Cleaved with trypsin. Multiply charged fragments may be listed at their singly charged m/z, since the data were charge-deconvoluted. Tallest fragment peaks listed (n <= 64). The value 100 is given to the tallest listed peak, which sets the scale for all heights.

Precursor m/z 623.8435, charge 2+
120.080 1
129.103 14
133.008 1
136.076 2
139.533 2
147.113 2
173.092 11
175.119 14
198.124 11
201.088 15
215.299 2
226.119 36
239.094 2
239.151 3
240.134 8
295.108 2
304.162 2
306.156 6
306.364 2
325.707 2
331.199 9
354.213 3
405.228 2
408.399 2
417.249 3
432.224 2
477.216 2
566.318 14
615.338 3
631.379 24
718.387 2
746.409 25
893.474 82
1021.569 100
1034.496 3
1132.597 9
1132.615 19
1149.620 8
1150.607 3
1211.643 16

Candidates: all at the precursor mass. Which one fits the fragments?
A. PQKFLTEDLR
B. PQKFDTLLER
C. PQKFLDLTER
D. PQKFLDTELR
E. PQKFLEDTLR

PQKFDTLLER, candidate B.

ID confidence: very strong
Explained peaks: y8 (1021.569), y7 (893.474), b2 (226.119), y6 (746.409), y5 (631.379), y1 (175.119), y9-H2O(2+) (566.318), a2 (198.124), y9-NH3 (1132.597), y9 (1149.620), y3 (417.249), b3 (354.213), y2 (304.162), imm F (120.080)